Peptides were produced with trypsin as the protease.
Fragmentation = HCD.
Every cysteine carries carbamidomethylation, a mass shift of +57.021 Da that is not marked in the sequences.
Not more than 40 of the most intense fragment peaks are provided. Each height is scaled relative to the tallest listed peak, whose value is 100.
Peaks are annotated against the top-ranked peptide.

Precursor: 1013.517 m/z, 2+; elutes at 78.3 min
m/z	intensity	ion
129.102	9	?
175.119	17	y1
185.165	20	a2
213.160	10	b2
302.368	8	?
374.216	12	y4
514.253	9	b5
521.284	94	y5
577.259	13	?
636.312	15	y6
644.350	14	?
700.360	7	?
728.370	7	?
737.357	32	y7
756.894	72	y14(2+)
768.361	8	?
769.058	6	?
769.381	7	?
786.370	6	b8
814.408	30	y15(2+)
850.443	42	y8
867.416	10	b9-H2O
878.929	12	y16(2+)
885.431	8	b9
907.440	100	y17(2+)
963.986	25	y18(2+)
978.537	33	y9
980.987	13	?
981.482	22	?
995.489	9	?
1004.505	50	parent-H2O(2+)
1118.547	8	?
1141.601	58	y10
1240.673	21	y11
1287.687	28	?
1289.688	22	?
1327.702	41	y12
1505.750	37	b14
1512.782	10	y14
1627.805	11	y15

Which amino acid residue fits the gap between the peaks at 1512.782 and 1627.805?
Subtraction gives 115.023, which matches the residue mass of aspartate (D) (115.027).

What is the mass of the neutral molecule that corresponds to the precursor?
2025.019 Da. Working: subtract the proton mass 1.00728 from the m/z, then multiply by 2.

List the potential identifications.
VIGEDGQSVYKLTDFGAAR (99%)

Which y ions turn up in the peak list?
y1, y4, y5, y6, y7, y8, y9, y10, y11, y12, y14, y15, y16, y17 and y18.

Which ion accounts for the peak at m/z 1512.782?
m/z 1512.782 is identified as y14, representing the last 14 residues (GQSVYKLTDFGAAR), charge 1+.